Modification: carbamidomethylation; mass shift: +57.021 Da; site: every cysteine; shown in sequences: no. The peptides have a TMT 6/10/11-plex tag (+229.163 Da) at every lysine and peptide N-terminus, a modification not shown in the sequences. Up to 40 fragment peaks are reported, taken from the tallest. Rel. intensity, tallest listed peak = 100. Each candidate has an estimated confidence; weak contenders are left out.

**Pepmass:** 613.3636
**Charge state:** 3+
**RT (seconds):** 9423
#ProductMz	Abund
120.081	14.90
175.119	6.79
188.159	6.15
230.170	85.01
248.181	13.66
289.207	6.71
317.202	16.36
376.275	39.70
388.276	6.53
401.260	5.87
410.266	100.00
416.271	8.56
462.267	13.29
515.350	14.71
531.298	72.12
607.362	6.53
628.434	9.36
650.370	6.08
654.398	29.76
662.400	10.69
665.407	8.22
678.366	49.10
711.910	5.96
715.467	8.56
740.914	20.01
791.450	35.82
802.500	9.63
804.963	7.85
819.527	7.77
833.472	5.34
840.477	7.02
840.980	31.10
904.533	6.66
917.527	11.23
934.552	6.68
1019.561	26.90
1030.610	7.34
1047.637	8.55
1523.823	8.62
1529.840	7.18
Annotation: 376.28 y1 +K, 819.53 y5, 410.27 y5++, 934.55 y6 +D, 1047.64 y7 +L, 654.40 y9++ +FL, 711.91 y10++ +D, 317.20 b1 +S, 416.27 b2 +V, 531.30 b3 +D, 678.37 b4 +F, 791.45 b5 +L, 904.53 b6 +L, 1019.56 b7 +D, 515.35 y2-NH3, 628.43 y3-NH3, 715.47 y4-NH3, 802.50 y5-NH3, 401.26 y5-H2O++, 917.53 y6-NH3, 1030.61 y7-NH3, 289.21 a1, 388.28 a2, 650.37 a4, 607.36 precursor-H2O+++, 120.08 immonium F, 230.17 tag ion
Sequence: SVDFLLDSSLRK, 99%
Calculated mass: 1837.0715 Da
Mass error: -1.4 ppm
Share of listed intensity explained: 81%
Cleavages seen: 8 of 11
Protein match: Mitochondrial fission process protein 1 (MTFP1, Q9UDX5)
Location: 144-155
Organism: Homo sapiens
Neutral mass: 1837.069 Da
Stretches of unproven order: S8-R11

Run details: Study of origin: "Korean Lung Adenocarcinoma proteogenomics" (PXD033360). Species sampled: Homo sapiens. Experimental condition: material: lung tissue; clinical group: never-smoker lung adenocarcinoma without EGFR or ALK alteration; extract: tryptic peptides, high-pH reversed-phase fraction, global proteome; fraction: 18. The protease here was trypsin. Fragment spectra were generated by HCD and measured on Q Exactive.